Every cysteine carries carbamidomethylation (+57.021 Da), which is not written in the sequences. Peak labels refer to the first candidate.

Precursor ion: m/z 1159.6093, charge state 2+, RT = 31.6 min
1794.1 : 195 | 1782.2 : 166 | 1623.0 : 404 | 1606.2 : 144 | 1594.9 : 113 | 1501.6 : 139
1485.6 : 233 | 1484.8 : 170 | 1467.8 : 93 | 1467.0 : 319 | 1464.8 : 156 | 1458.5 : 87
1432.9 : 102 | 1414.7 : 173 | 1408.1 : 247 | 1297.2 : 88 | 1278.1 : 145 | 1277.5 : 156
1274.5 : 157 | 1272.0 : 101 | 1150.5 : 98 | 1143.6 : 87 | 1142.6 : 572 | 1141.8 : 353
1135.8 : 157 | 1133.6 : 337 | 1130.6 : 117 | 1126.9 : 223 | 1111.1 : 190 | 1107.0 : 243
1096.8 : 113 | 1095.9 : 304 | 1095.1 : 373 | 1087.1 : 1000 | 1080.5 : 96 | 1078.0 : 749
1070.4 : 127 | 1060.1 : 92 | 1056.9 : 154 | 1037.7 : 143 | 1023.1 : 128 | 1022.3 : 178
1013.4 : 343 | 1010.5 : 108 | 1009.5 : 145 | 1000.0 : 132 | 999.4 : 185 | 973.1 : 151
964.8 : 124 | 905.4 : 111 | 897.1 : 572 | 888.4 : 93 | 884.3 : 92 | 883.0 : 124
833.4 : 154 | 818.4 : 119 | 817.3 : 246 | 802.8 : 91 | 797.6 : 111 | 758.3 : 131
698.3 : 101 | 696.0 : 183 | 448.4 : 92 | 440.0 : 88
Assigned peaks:
  817.3 b_7
  818.4 b_7 M+1
  833.4 y_7
  897.1 b_16²⁺
  1022.3 y_18²⁺ or b_18²⁺
  1150.5 p-H2O²⁺
  1277.5 b_11
  1414.7 b_12
  1485.6 b_13
  1501.6 y_13
  1623.0 b_14
Rank 1: FKNLASRPYSLHAHGLSYEK
Conf.: 0.90
Error: +3.1 ppm; Backbone bonds with an ion: 6 of 19; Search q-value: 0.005; Protein match: Coagulation factor V (F5, P12259); Residues: 1660-1679; Species: Homo sapiens; Precursor neutral mass: 2317.204 Da

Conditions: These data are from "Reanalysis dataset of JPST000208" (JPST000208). The sample was prepared from Homo sapiens. The sample: material: cultured cells; health: colorectal cancer; mixed cell lines: SW480 (non-metastatic) and SW620 (metastatic). The proteins had been digested by trypsin. Instrument used: LTQ Orbitrap Velos. Fragment tolerance: 0.5 m/z.